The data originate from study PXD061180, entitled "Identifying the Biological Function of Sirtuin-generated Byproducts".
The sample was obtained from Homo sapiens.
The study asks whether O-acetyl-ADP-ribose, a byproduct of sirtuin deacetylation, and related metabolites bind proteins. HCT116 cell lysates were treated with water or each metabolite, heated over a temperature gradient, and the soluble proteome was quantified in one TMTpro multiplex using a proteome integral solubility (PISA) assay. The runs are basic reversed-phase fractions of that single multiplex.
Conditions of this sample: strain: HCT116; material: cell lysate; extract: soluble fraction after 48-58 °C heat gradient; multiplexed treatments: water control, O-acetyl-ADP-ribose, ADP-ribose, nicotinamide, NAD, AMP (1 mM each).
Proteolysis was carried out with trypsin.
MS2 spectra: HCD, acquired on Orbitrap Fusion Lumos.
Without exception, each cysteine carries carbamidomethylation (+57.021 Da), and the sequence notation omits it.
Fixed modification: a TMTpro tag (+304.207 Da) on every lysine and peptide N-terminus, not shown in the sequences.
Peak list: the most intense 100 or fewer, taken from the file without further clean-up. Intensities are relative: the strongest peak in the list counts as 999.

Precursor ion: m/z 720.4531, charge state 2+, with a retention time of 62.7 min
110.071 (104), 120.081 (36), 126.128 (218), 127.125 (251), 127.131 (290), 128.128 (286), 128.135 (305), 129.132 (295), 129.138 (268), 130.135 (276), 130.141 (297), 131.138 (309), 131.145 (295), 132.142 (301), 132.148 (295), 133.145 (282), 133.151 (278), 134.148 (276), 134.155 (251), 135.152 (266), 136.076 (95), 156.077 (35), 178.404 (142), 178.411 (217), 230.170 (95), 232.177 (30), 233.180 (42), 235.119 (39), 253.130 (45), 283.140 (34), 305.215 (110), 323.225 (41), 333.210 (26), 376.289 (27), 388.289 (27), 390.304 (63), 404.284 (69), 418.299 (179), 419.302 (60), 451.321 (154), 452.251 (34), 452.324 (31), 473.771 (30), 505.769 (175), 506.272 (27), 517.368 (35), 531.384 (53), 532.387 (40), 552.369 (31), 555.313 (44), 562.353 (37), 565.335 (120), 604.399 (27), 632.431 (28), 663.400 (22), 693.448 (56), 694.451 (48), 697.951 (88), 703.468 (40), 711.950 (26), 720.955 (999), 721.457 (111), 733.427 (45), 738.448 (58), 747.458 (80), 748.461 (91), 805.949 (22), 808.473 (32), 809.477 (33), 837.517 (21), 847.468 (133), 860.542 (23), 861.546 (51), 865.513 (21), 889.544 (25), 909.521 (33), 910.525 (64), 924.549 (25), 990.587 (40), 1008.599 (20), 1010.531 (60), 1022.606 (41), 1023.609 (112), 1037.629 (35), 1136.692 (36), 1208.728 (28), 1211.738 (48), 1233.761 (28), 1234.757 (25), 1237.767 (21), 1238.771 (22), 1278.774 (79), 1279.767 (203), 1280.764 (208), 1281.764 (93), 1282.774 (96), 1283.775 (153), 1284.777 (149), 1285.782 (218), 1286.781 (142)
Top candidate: ILSEIEK (0.45); LLSEIEK (0.45)
These differ only by I and L, which have the same mass.
Fragment ions for the leading candidate: 126.128 reporter ion; 127.125 reporter ion; 127.131 reporter ion; 128.128 reporter ion; 128.135 reporter ion; 129.132 reporter ion; 129.138 reporter ion; 130.135 reporter ion; 130.141 reporter ion; 131.138 reporter ion; 131.145 reporter ion; 132.142 reporter ion; 132.148 reporter ion; 133.145 reporter ion; 133.151 reporter ion; 134.148 reporter ion; 134.155 reporter ion; 135.152 reporter ion; 305.215 whole tag; 390.304 a1; 418.299 b1; 419.302 b1 M+1; 451.321 y1; 452.324 y1 M+1; 531.384 b2; 562.353 y2-H2O; 693.448 y3; 694.451 y3 M+1; 747.458 b4; 860.542 b5; 909.521 y5; 1022.606 y6